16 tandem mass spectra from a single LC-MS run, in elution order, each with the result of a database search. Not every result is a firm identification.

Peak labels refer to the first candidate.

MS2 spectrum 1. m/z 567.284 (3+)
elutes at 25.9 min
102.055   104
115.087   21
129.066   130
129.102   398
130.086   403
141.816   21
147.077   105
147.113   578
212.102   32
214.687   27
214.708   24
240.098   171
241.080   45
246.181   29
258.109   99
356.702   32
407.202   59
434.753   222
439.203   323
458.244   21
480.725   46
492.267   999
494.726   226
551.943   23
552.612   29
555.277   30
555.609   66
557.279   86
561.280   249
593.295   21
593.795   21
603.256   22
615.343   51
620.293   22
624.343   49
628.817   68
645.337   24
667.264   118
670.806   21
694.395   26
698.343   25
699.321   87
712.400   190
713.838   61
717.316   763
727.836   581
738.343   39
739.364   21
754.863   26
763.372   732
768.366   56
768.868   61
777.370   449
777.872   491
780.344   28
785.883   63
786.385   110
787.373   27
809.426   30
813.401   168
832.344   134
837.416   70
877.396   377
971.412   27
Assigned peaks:
mz,ion
129.102,y1-18
130.086,y1-17
147.113,y1
246.181,y2
356.702,y8(2+)
434.753,y9(2+)
492.267,y10(2+)
494.726,b9(2+)
561.280,prec-18(3+)
615.343,y7
620.293,b12(2+)
670.806,b13(2+)
694.395,y8-18
699.321,b14(2+)
712.400,y8
717.316,b7
727.836,b15(2+)
768.366,b16-18(2+)
768.868,b16-17(2+)
777.370,b16(2+)
777.872,b16(2+) iso1
832.344,b8
971.412,b9-17
Hits:
* (carb)-SGTRASNDRPPGTGGVK, 0.75
Observed mass: 1698.830 Da

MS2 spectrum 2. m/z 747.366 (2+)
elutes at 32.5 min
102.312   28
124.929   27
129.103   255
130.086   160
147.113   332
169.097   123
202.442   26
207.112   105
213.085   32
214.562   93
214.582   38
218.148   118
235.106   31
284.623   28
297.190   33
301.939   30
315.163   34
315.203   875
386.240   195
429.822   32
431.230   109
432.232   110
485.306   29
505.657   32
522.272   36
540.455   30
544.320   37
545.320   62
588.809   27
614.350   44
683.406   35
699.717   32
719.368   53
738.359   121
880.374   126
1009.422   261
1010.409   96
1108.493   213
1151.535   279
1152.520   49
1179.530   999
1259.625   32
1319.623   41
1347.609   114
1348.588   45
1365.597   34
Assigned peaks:
mz,ion
129.103,y1-18
130.086,y1-17
147.113,y1
169.097,int(AP)
207.112,a2
218.148,y2
235.106,b2
297.190,y3-18
315.203,y3
386.240,y4
485.306,y5
522.272,y10(2+)
614.350,y6
738.359,prec-18(2+)
880.374,b8
1009.422,b9
1108.493,b10
1151.535,a11
1179.530,b11
1259.625,y12
1319.623,a13
1347.609,b13
Hits:
* SFSESRADEVAPAK, 0.99
Chemical formula: C63H100N18O24
Theoretical neutral mass: 1492.7158 Da
Species: Mus musculus
Observed mass: 1492.717 Da
Specificity: one end was not made by the enzyme

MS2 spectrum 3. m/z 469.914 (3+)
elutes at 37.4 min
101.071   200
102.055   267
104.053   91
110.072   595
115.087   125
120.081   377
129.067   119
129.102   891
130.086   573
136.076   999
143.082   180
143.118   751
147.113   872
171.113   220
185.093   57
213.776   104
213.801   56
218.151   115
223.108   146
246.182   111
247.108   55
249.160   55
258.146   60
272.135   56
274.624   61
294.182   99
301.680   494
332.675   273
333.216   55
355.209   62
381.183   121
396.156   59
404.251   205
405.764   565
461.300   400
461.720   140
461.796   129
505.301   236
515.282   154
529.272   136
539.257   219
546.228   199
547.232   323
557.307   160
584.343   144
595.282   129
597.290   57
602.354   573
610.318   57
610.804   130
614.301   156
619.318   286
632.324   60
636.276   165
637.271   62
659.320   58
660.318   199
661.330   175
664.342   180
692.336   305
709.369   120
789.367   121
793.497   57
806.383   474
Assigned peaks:
mz,ion
129.102,y1-18
130.086,y1-17
136.076,imm. Y
143.118,a2
147.113,y1
171.113,b2
246.182,y2
258.146,b3
272.135,int(RD)
301.680,y6(2+)
333.216,y3
404.251,y4
505.301,y5
529.272,b5
584.343,y6-18
602.354,y6
610.318,y11-18(2+)
610.804,y11-17(2+)
619.318,y11(2+)
664.342,a6
692.336,b6
789.367,b7-17
806.383,b7
Hits:
* GLSRDYNPTASVK, 0.99
Chemical formula: C60H98N18O21
Theoretical neutral mass: 1406.7154 Da
Species: Mus musculus
Observed mass: 1406.720 Da
Specificity: one end was not made by the enzyme

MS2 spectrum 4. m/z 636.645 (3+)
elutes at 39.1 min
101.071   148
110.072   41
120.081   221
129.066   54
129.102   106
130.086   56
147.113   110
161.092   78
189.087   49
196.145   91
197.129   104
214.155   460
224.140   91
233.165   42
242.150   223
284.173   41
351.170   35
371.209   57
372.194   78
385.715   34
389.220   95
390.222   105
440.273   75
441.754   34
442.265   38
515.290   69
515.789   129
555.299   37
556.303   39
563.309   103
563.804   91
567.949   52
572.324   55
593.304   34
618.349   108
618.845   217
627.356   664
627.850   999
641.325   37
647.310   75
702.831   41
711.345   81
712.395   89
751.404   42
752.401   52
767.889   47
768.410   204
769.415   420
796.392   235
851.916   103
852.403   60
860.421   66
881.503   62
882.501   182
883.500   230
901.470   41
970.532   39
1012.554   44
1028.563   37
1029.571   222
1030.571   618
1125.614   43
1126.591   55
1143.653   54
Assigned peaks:
mz,ion
101.071,imm. Q
129.102,y1-18
130.086,y1-17
147.113,y1
161.092,a2
189.087,b2
351.170,y3
647.310,y11(2+)
702.831,y12-17(2+)
711.345,y12(2+)
796.392,y14(2+)
860.421,y15(2+)
Hits:
* TSQGLQTEQRADLECTK, 0.90
Chemical formula: C76H130N24O31S
Theoretical neutral mass: 1906.9055 Da
Species: Mus musculus
Observed mass: 1906.913 Da

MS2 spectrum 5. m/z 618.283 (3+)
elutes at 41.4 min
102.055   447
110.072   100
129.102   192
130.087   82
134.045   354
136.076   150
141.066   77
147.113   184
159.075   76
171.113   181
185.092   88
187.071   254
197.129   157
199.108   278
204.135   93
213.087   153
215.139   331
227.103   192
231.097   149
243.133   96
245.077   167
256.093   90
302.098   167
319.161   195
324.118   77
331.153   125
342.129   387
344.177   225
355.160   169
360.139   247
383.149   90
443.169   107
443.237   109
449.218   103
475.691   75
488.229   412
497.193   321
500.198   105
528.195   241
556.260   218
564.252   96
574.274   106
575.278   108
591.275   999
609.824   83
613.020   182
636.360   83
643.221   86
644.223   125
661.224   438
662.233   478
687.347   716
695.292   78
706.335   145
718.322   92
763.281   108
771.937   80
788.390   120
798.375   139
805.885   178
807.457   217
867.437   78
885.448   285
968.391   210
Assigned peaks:
mz,ion
102.055,imm. E
110.072,imm. H
129.102,y1-18
130.087,y1-17
147.113,y1
344.177,y5(2+)
355.160,int(PEQ)
383.149,b4
475.691,b10-18(2+)
497.193,b5
687.347,y5
695.292,b7
788.390,y6
867.437,y7-18
885.448,y7
968.391,b10
Hits:
* ACAHNPTGTDPTPEQWK, 0.90
Chemical formula: C79H117N23O27S
Theoretical neutral mass: 1851.8210 Da
Species: Mus musculus
Observed mass: 1851.827 Da
Specificity: one end was not made by the enzyme

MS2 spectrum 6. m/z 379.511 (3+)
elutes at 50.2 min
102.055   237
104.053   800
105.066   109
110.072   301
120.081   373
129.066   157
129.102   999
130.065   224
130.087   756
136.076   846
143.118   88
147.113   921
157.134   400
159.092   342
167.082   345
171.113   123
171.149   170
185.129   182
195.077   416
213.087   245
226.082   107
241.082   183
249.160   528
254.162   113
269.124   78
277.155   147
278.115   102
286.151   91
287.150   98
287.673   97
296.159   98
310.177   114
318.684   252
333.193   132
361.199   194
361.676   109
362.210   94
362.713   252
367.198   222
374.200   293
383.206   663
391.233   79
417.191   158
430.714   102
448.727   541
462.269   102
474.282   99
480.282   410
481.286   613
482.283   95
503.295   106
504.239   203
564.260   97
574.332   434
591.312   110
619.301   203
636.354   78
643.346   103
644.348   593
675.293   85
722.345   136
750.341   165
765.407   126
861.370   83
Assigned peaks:
mz,ion
102.055,a1
104.053,imm. M
120.081,imm. F
129.102,y1-18
130.087,y1-17
147.113,y1
159.092,imm. W
213.087,a2
241.082,b2
318.684,y4(2+)
333.193,y2
374.200,y5-18(2+)
383.206,y5(2+)
417.191,int(MER)
448.727,y6(2+)
504.239,y7(2+)
564.260,int(MERF)
619.301,int(ERFW)
636.354,y4
765.407,y5
Hits:
* EE(-h2o)MERFWK, 0.70
* E(-h2o)EMERFWK, 0.15
Too few site-determining ions to place the modification firmly.
Species: Mus musculus
Observed mass: 1135.511 Da

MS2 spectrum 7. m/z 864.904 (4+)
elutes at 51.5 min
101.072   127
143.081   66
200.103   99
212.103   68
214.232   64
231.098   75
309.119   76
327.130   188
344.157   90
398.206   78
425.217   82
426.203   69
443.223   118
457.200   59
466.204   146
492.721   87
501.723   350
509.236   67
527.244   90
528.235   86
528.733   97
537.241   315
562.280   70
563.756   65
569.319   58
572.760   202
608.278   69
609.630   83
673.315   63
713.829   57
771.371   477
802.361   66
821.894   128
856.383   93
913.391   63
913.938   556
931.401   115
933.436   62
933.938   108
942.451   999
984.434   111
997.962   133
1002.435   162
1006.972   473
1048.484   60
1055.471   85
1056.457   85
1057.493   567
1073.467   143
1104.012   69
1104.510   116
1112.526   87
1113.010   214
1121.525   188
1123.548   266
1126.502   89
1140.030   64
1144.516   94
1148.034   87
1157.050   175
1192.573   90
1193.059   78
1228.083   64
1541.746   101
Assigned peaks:
mz,ion
101.072,a1
143.081,int(AA)
200.103,int(AQ)
231.098,int(TE)
327.130,b3-17
344.157,b3
425.217,b4-18
426.203,b4-17
443.223,b4
527.244,b5-17
562.280,y9(2+)
569.319,y4
609.630,y16(3+)
673.315,b6
771.371,y13(2+)
802.361,b7
821.894,y14(2+)
913.391,b8-18
913.938,y16(2+)
931.401,b8
933.436,y17-18(2+)
933.938,y17-17(2+)
942.451,y17(2+)
984.434,b9-18
997.962,y18-18(2+)
1002.435,b9
1006.972,y18(2+)
1048.484,y19-18(2+)
1055.471,b10-18
1056.457,b10-17
1057.493,y19(2+)
1073.467,b10
1112.526,y20-18(2+)
1113.010,y20-17(2+)
1121.525,y20(2+)
1123.548,y9
1126.502,b11-18
1144.516,b11
1148.034,y21-18(2+)
1157.050,y21(2+)
1192.573,y22(2+)
1228.083,y23(2+)
1541.746,y13
Hits:
* QSQVTEEEAAAAQTEGPSTPSSFPAQEEHREK, 0.99
Chemical formula: C143H222N42O58
Theoretical neutral mass: 3455.5713 Da
Species: Mus musculus
Observed mass: 3455.587 Da

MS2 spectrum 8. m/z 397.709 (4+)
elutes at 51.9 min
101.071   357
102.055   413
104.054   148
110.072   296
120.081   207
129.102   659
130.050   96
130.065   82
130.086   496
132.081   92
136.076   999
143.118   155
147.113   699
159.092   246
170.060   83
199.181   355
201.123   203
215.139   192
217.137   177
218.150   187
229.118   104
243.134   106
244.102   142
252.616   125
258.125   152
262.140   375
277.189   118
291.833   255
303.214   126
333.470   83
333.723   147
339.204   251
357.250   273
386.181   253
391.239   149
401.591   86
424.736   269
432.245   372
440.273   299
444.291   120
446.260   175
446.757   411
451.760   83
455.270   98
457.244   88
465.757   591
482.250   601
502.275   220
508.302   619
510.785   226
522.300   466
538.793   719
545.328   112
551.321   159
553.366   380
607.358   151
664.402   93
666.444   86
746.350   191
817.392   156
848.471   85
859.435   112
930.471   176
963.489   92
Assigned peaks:
mz,ion
101.071,imm. Q
102.055,imm. E
110.072,imm. H
129.102,y1-18
130.086,y1-17
136.076,imm. Y
147.113,y1
159.092,imm. W
258.125,b2
303.214,y2
333.723,y5(2+)
386.181,b3
391.239,y6(2+)
440.273,y3
446.260,y7-18(2+)
446.757,y7-17(2+)
455.270,y7(2+)
510.785,y8-18(2+)
553.366,y4
666.444,y5
Hits:
* WAQYEQDLLHRK at M+1, 0.99
Chemical formula: C72H107N21O20
Theoretical neutral mass: 1585.8001 Da
Species: Mus musculus
Observed mass: 1586.807 Da (M+1 peak)

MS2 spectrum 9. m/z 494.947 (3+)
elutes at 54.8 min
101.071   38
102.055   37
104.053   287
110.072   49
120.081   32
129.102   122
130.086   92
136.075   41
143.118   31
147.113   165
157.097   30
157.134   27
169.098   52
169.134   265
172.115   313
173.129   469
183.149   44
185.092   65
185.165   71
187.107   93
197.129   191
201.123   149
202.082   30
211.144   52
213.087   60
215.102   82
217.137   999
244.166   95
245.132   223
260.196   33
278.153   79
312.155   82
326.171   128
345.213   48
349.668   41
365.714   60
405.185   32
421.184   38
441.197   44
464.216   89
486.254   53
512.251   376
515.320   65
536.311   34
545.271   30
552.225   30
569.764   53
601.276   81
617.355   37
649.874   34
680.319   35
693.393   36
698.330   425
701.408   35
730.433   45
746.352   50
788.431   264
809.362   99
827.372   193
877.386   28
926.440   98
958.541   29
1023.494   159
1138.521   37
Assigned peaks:
mz,ion
101.071,imm. Q
102.055,imm. E
129.102,y1-18
130.086,y1-17
147.113,y1
157.097,a2
185.092,b2
260.196,y2
365.714,y6(2+)
536.311,y9(2+)
649.874,y11(2+)
693.393,y12(2+)
958.541,y8
Hits:
* PSNILLDERGQIK, 0.80
Observed mass: 1481.819 Da

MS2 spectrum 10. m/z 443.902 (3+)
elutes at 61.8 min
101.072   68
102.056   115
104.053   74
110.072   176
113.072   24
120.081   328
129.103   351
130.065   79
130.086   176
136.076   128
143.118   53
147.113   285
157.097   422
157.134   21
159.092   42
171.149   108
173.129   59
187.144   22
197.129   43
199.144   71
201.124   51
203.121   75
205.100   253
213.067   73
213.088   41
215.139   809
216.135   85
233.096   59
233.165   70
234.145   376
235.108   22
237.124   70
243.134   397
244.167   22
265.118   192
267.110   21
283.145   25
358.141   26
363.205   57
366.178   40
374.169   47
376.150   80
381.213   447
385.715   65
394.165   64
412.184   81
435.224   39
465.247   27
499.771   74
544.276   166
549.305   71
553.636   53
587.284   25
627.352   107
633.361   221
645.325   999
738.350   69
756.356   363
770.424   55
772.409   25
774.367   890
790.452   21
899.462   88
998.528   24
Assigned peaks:
mz,ion
102.056,imm. E
104.053,imm. M
110.072,imm. H
120.081,imm. F
129.103,y1-18
130.086,y1-17
147.113,y1
205.100,a2
233.096,b2
366.178,int(VEH)
374.169,int(PEF)
385.715,y6(2+)
465.247,int(VVEH)
499.771,y8(2+)
549.305,y9(2+)
633.361,y5
770.424,y6
899.462,y7
998.528,y8
Hits:
* TMVVEHPEFLK, 0.95
Chemical formula: C61H96N14O17S
Theoretical neutral mass: 1328.6799 Da
Species: Mus musculus
Observed mass: 1328.684 Da
Specificity: one end was not made by the enzyme

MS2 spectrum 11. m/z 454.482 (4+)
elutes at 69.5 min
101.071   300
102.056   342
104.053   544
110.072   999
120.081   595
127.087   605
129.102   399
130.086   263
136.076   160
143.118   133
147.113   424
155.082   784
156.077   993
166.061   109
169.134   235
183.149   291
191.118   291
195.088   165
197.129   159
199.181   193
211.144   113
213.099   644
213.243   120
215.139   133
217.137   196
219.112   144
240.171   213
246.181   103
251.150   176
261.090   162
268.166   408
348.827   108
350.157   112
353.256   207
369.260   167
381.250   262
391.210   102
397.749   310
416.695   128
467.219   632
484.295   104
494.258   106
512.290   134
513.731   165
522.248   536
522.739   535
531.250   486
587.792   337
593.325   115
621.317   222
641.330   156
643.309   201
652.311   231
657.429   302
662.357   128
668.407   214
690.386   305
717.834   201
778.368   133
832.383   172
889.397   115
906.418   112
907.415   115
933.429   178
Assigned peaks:
mz,ion
101.071,imm. Q
102.056,imm. E
104.053,imm. M
110.072,imm. H
127.087,a2
136.076,imm. Y
155.082,b2
156.077,y1
183.149,int(PI-28)
195.088,y2-18
211.144,int(PI)
213.099,y2
240.171,a3
261.090,int(ME)
268.166,b3
350.157,y3
353.256,a4
381.250,b4
416.695,y6(2+)
467.219,y7(2+)
484.295,a5
512.290,b5
522.248,y8-18(2+)
522.739,y8-17(2+)
531.250,y8(2+)
587.792,y9(2+)
641.330,b6
643.309,y10-18(2+)
652.311,y10(2+)
717.834,y11(2+)
832.383,y6
933.429,y7
Hits:
* GPILMELQTYRYHGH, 0.99
Chemical formula: C82H123N23O22S
Theoretical neutral mass: 1813.8934 Da
Species: Mus musculus
Observed mass: 1813.899 Da
Specificity: one end was not made by the enzyme

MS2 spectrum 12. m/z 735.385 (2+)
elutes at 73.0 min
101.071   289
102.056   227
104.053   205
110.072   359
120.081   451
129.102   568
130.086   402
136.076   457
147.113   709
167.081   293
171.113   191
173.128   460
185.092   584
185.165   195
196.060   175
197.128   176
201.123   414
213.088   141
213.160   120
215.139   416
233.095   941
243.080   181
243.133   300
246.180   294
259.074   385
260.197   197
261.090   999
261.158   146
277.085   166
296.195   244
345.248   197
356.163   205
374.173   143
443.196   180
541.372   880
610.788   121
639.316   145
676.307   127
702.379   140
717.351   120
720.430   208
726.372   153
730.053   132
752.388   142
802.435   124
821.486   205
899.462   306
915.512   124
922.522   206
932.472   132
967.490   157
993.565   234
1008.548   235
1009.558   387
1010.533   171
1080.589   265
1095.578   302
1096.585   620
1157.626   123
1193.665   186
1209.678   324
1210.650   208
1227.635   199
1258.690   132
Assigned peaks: none made
Hits: unidentified
Observed mass: 1468.755 Da

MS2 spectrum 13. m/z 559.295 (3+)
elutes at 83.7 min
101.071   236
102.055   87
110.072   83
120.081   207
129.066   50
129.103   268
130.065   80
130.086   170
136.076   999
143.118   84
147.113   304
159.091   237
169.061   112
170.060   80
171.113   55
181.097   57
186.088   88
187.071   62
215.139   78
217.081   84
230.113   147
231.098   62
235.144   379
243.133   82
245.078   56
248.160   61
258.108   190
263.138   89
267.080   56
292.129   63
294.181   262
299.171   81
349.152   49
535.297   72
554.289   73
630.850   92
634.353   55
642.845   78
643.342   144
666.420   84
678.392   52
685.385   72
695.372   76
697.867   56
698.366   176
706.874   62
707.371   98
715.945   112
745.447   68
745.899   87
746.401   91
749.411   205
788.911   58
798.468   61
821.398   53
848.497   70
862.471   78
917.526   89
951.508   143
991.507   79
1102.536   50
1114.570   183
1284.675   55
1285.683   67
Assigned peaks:
mz,ion
101.071,imm. Q
120.081,imm. F
129.103,y1-18
130.086,y1-17
136.076,imm. Y
143.118,int(GL-28)
147.113,y1
171.113,int(GL)
186.088,int(QG)
235.144,a2
263.138,b2
267.080,int(YC)
292.129,int(YQ)
294.181,y2
299.171,int(QGL)
349.152,int(YQG)
642.845,y11(2+)
643.342,y11(2+) iso1
678.392,y5
697.867,y12-18(2+)
698.366,y12-18(2+) iso1
706.874,y12(2+)
707.371,y12(2+) iso1
848.497,y7
951.508,y8
1114.570,y9
1284.675,y11
1285.683,y11 iso1
Hits:
* VYQGLYCVAIRDFK at M+1, 0.99
Chemical formula: C78H119N19O20S
Theoretical neutral mass: 1673.8599 Da
Species: Mus musculus
Observed mass: 1674.863 Da (M+1 peak)

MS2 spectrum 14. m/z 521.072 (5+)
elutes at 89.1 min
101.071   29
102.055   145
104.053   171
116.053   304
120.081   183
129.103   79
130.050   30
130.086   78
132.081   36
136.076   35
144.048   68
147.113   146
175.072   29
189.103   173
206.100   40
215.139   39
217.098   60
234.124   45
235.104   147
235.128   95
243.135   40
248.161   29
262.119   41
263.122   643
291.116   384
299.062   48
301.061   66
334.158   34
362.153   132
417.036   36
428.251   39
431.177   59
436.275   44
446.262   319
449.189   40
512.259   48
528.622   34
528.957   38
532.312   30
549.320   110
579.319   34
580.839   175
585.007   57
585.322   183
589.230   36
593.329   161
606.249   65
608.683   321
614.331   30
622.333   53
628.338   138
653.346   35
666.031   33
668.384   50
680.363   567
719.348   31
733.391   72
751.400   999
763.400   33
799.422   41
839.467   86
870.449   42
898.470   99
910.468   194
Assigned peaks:
mz,ion
101.071,imm. Q
102.055,imm. E
104.053,imm. M
120.081,imm. F
129.103,y1-18
130.086,y1-17
147.113,y1
234.124,a2
262.119,b2
528.622,y14(3+)
528.957,y14(3+) iso1
585.322,y16(3+)
589.230,b6-17
606.249,b6
628.338,y17(3+)
666.031,y18(3+)
668.384,y5
719.348,b7
763.400,b15-18(2+)
799.422,y6
870.449,y7
Hits:
* NFSGAELEGLVRAAQSTAMN(deam)RHIK, 0.80
Observed mass: 2600.324 Da

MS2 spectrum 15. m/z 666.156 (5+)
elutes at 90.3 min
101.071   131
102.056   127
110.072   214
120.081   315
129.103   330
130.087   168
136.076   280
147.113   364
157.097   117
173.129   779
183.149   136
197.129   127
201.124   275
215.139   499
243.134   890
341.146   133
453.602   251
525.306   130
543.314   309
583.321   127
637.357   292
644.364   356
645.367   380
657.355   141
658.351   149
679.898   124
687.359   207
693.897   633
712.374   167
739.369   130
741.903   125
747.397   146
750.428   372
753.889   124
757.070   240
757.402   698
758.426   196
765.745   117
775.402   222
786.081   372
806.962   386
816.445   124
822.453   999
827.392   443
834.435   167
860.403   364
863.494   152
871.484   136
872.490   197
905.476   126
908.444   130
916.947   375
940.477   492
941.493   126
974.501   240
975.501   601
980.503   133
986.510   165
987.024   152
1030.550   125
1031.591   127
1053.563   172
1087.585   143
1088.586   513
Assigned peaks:
mz,ion
101.071,imm. Q
102.056,imm. E
110.072,imm. H
120.081,imm. F
129.103,y1-18
130.087,y1-17
136.076,imm. Y
147.113,y1
157.097,a2
525.306,b5
747.397,y6
757.070,y20(3+)
757.402,b7-18
775.402,b7
786.081,y21(3+)
834.435,y7
905.476,y8
986.510,y17(2+)
Hits:
* SPQVLYSPVSPLSPHRLLDTSFASSERLN(deam)K, 0.85
Chemical formula: C148H236N40O47
Theoretical neutral mass: 3325.7307 Da
Species: Mus musculus
Observed mass: 3325.744 Da

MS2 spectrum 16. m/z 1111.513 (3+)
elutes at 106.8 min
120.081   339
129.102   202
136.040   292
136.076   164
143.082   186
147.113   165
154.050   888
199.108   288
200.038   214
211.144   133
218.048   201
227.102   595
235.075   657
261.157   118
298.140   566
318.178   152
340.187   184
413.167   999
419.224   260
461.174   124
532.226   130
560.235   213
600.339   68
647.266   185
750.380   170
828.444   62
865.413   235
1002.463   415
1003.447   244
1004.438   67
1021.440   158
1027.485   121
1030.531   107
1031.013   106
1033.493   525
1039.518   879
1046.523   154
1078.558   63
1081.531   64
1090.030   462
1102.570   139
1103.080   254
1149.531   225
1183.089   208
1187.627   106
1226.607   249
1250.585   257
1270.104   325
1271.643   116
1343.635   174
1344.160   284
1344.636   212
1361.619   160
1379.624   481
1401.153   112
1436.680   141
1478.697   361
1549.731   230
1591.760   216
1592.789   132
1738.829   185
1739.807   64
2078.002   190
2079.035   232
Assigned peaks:
mz,ion
120.081,imm. F
129.102,y1-18
147.113,y1
199.108,int(TP)
211.144,int(PL)
227.102,int(PE)
235.075,b2
261.157,y2
298.140,int(PEA)
318.178,y3
340.187,int(PLE)
413.167,int(PEAD)
419.224,y4
461.174,b4
560.235,int(PEADF)
600.339,int(PLEFL)
647.266,int(PEADFS)
750.380,y6
865.413,y7
1002.463,y8
1031.013,y17-17(2+)
1033.493,y26(3+)
1039.518,y17(2+)
1081.531,y18-17(2+)
1090.030,y18(2+)
1149.531,y9
1183.089,y19(2+)
1226.607,y20(2+)
1250.585,y10
1270.104,y21(2+)
1343.635,y22(2+)
1361.619,y11-18
1379.624,y11
1401.153,y23(2+)
1436.680,y24(2+)
1478.697,y12
1549.731,y26(2+)
1591.760,y13
1738.829,y14
2078.002,y17
Hits:
* SM(ox)PEADFSSWTPLEFLVETFHDW(diox)ITGNK, 0.90
Chemical formula: C152H214N34O49S
Theoretical neutral mass: 3331.5020 Da
Species: Mus musculus
Observed mass: 3331.517 Da

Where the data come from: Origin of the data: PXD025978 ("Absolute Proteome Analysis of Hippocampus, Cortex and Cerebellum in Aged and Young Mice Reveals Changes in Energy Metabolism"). Source species: Mus musculus. The sample: strain: C57BL/10J; extract: SDS lysate, MED FASP LysC and trypsin digest. Digestion was done with trypsin. Acquired on Q Exactive HF with HCD.